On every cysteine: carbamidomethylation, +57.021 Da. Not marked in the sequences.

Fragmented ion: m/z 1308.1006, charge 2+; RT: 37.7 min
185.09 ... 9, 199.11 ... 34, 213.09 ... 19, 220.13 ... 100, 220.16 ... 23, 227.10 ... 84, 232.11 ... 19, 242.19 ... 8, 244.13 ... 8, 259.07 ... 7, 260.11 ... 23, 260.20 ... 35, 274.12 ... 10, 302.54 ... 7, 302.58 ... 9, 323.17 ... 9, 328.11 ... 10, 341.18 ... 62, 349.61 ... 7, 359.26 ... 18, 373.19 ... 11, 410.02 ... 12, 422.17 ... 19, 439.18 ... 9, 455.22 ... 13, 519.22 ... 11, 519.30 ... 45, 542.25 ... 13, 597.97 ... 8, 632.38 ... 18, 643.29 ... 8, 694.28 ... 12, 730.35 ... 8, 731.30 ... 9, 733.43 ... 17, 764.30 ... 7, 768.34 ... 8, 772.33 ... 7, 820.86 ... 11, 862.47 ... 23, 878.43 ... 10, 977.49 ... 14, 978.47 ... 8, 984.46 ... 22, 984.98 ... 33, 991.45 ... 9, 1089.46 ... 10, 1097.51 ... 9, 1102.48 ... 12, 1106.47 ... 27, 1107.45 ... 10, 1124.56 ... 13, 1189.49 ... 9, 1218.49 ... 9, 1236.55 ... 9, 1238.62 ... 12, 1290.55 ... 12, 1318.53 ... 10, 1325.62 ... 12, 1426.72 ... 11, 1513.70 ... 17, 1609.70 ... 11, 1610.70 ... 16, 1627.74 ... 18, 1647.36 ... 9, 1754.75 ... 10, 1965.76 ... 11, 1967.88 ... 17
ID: [Gln->pyro-Glu]-QYFPEPDKNSTSNFDETLCVLK
Conf.: 0.99
Lower-ranked matches: none found
Mods: cyclisation to pyroglutamate on the N-terminus
Chemical formula: C116H171N27O40S
Theoretical neutral mass: 2614.1897 Da
Share of listed intensity explained: 39%
Cleavages seen: 17 of 21
Protein match: acetate--CoA ligase (PF3D7_0627800, C6KTB4)
Precursor neutral mass: 2614.187 Da
Stretches of unproven order: Q1-F3, P6-D7, L21-K22
Labelled peaks:
242.19  y2-H2O
260.20  y2
341.18  int PDK
359.26  y3
373.19  int LCV
422.17  b3
439.18  int PEPD
455.22  int PDKN
519.22  b4
519.30  y4
632.38  y5
733.43  y6
862.47  y7
878.43  y15^2
977.49  y8
984.46  y17^2
1097.51  y19^2
1102.48  b9
1124.56  y9
1189.49  b10
1238.62  y10
1290.55  b11
1325.62  y11
1513.70  y13
1627.74  y14

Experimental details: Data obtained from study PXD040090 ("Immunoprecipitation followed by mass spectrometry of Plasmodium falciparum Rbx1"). Sample species: Plasmodium falciparum 3D7. Sample details: genotype: episomal PfRbx1-myc expression; treatment: Myc-Trap immunoprecipitation; extract: anti-Myc immunoprecipitate eluate. Cleaved with trypsin. Spectra were acquired by HCD fragmentation; the instrument was Q Exactive HF.